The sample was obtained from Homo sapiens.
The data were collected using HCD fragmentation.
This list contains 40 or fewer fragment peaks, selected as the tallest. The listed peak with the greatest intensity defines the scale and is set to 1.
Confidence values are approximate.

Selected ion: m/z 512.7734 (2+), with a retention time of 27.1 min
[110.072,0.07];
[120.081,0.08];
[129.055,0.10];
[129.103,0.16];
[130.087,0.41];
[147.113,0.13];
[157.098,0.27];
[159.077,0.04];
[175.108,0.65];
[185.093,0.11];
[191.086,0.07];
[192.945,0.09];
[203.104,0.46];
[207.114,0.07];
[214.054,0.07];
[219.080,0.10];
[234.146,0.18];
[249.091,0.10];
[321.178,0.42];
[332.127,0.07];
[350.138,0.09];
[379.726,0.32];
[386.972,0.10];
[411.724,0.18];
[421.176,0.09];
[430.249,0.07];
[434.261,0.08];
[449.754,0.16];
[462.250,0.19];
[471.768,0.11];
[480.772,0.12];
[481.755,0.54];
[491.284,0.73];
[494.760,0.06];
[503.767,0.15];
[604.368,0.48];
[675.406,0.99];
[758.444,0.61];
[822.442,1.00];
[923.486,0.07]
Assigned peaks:
147.113: y1 +K
234.146: y2 +S
321.178: y3 +S
434.261: y4 +L
491.284: y5 +G
604.368: y6 +L
675.406: y7 +A
822.442: y8 +M[+15.9949]
411.724: y8^2+
923.486: y9 +T
462.250: y9^2+
203.104: b2 +TT
350.138: b3 +M[+15.9949]
421.176: b4 +A
129.103: y1-H2O
130.087: y1-NH3
758.444: y8-CH4SO
379.726: y8-CH4SO^2+
430.249: y9-CH4SO^2+
185.093: b2-H2O
332.127: b3-H2O
175.108: a2
480.772: prec-CH4SO^2+
503.767: prec-H2O^2+
191.086: M[+15.9949]A-CO internal
219.080: M[+15.9949]A internal
249.091: TM[+15.9949] internal
Interpretation: TTM[+15.9949]ALGLSSK (99%)
Molecular formula: C42H77N11O16S
Monoisotopic mass: 1023.5270 Da
Intensity explained: 82%
Backbone bonds with an ion: 9 of 9
Source protein: RUN domain-containing protein 3A (RUNDC3A, Q59EK9)
Position in protein: 8-17
Species: Homo sapiens